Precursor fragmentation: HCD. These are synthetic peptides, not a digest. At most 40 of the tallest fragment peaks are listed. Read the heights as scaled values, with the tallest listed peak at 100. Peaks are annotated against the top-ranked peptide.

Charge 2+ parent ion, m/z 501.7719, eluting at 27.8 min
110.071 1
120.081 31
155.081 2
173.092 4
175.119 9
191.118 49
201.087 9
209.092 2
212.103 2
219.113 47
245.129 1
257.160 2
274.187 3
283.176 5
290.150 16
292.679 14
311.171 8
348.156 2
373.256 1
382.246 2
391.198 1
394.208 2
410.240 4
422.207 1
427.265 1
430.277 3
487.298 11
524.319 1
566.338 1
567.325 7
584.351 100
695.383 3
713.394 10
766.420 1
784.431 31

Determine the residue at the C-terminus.
R, that is, arginine.

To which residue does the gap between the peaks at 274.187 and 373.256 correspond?
Between the peaks lies a gap of 99.069, matching valine (V), for which the residue mass is 99.068.

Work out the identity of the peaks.
y1 = 175.119, y2 = 274.187, y3 = 373.256, y4 = 430.277, y5 = 487.298, y6 = 584.351, y6(2+) = 292.679, y7 = 713.394, y8 = 784.431, b2 = 219.113, b3 = 290.150, y2-NH3 = 257.160, y6-NH3 = 567.325, y7-H2O = 695.383, y8-H2O = 766.420, a2 = 191.118, PG internal = 155.081, AE-CO internal = 173.092, AE internal = 201.087, PGG internal = 212.103, PGGV internal = 311.171, FAE internal = 348.156, PGGVV internal = 410.240, immonium F = 120.081

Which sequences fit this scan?
AFAEPGGVVR (99%)

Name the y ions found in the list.
y1, y2, y3, y4, y5, y6, y7 and y8.